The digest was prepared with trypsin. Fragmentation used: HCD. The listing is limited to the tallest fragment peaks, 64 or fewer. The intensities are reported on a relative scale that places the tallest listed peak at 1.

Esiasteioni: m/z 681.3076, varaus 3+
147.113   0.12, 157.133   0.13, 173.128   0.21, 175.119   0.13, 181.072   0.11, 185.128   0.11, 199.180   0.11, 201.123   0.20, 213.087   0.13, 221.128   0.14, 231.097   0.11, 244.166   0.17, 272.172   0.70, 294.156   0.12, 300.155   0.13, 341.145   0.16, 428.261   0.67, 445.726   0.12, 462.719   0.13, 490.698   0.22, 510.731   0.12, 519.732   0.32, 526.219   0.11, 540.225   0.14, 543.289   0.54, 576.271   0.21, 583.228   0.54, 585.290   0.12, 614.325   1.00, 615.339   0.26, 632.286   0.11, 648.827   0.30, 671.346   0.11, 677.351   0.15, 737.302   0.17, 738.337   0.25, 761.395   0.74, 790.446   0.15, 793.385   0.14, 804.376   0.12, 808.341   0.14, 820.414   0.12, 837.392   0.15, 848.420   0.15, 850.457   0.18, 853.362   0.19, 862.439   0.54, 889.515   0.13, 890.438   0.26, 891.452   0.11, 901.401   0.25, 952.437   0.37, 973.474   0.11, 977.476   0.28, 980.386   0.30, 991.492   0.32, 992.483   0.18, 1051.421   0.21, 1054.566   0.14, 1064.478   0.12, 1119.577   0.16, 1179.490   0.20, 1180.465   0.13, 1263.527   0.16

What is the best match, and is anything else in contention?
(+43.01)-HLC(+57.02)EPGADGAETFADGVPR, 0.99

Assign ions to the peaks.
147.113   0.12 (?), 157.133   0.13 (?), 173.128   0.21 (?), 175.119   0.13 (y1), 181.072   0.11 (b1), 185.128   0.11 (?), 199.180   0.11 (?), 201.123   0.20 (?), 213.087   0.13 (int ET-H2O), 221.128   0.14 (?), 231.097   0.11 (int ET), 244.166   0.17 (?), 272.172   0.70 (y2), 294.156   0.12 (b2), 300.155   0.13 (?), 341.145   0.16 (int PGAD), 428.261   0.67 (y4), 445.726   0.12 (?), 462.719   0.13 (?), 490.698   0.22 (b9++), 510.731   0.12 (?), 519.732   0.32 (?), 526.219   0.11 (b10++), 540.225   0.14 (?), 543.289   0.54 (y5), 576.271   0.21 (?), 583.228   0.54 (b4), 585.290   0.12 (?), 614.325   1.00 (y6), 615.339   0.26 (?), 632.286   0.11 (?), 648.827   0.30 (?), 671.346   0.11 (?), 677.351   0.15 (?), 737.302   0.17 (b6), 738.337   0.25 (?), 761.395   0.74 (y7), 790.446   0.15 (?), 793.385   0.14 (?), 804.376   0.12 (?), 808.341   0.14 (b7), 820.414   0.12 (?), 837.392   0.15 (?), 848.420   0.15 (?), 850.457   0.18 (?), 853.362   0.19 (?), 862.439   0.54 (y8), 889.515   0.13 (?), 890.438   0.26 (?), 891.452   0.11 (?), 901.401   0.25 (?), 952.437   0.37 (?), 973.474   0.11 (y9-H2O), 977.476   0.28 (?), 980.386   0.30 (b9), 991.492   0.32 (y9), 992.483   0.18 (?), 1051.421   0.21 (b10), 1054.566   0.14 (?), 1064.478   0.12 (?), 1119.577   0.16 (?), 1179.490   0.20 (?), 1180.465   0.13 (b11), 1263.527   0.16 (?)

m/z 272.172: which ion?
Peak at m/z 272.172, assigned y2: the last 2 residues (PR), charge 1+.